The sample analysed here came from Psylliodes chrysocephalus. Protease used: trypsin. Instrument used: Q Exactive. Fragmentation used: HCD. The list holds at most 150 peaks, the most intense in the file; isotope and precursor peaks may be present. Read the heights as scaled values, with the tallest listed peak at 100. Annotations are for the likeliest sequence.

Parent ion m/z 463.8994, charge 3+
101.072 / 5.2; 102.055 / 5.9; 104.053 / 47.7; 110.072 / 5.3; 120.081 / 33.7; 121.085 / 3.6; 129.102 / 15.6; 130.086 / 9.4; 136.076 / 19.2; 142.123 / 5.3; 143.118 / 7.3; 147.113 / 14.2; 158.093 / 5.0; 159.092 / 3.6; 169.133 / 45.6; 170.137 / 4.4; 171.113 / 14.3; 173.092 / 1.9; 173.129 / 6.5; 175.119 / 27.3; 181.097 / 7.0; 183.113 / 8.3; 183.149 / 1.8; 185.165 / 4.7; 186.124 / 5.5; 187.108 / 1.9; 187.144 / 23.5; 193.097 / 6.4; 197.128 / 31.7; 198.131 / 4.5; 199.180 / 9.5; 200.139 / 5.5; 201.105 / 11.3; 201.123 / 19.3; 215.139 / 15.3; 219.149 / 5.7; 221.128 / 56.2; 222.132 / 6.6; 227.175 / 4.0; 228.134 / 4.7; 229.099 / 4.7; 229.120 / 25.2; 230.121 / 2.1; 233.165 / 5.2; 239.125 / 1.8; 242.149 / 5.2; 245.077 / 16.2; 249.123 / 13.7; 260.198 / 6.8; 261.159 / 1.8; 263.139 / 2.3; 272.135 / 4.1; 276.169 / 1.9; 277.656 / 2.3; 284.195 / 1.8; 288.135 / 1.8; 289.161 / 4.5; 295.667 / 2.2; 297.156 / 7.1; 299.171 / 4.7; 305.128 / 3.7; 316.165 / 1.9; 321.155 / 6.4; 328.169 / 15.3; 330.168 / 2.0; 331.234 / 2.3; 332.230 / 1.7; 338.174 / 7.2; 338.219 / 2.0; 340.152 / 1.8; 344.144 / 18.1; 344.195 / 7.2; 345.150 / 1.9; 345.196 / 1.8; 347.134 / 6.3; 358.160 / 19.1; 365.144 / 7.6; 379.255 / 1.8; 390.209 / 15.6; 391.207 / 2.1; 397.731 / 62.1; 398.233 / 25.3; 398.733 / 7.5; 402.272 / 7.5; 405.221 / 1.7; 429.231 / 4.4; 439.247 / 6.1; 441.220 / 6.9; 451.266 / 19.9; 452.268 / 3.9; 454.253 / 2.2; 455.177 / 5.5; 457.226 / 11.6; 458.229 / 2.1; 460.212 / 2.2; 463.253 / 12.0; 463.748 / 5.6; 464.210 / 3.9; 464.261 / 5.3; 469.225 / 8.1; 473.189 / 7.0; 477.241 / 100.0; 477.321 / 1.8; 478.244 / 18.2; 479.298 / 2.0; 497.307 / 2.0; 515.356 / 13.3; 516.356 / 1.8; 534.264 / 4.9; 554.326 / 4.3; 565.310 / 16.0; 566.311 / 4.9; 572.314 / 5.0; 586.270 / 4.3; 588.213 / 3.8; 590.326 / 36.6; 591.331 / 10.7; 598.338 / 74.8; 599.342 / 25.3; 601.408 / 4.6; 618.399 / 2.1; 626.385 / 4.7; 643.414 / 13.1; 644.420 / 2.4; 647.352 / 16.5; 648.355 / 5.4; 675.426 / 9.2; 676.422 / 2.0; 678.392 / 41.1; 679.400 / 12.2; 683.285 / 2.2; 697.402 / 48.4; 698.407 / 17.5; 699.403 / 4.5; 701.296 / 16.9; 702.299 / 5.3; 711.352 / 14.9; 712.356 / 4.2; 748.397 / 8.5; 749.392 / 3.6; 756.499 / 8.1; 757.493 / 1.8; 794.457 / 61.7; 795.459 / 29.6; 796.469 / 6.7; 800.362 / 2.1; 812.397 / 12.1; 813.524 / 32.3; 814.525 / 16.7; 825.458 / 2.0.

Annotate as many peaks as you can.
y1 = 175.119, y2 = 289.161, y3 = 390.209, y4 = 477.241, y4^2 = 239.125, y5 = 590.326, y5^2 = 295.667, b2 = 229.120, b3 = 358.160, b4 = 457.226, b5 = 586.270, b6 = 701.296, b7 = 800.362, y1-17 = 158.093, y2-17 = 272.135, y4-17 = 460.212, y5-18 = 572.314, b3-18 = 340.152, b6-18 = 683.285, a2 = 201.123, a3 = 330.168, a4 = 429.231, internal-DEV = 344.144, internal-DEVE = 473.189, immonium E = 102.055, b2 M+1 = 230.121, internal-DEV M+1 = 345.150, b4 M+1 = 458.229, y4 M+1 = 478.244, y5 M+1 = 591.331, b6 M+1 = 702.299

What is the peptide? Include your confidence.
* LDEVEDVLSTNR (99%)
Likely co-fragmented peptide: MPVFIYR, 2+, precursor 463.25. Ions: b2 = 229.099, b3 = 328.169, y3 = 451.266, y5 = 697.402, y6 = 794.457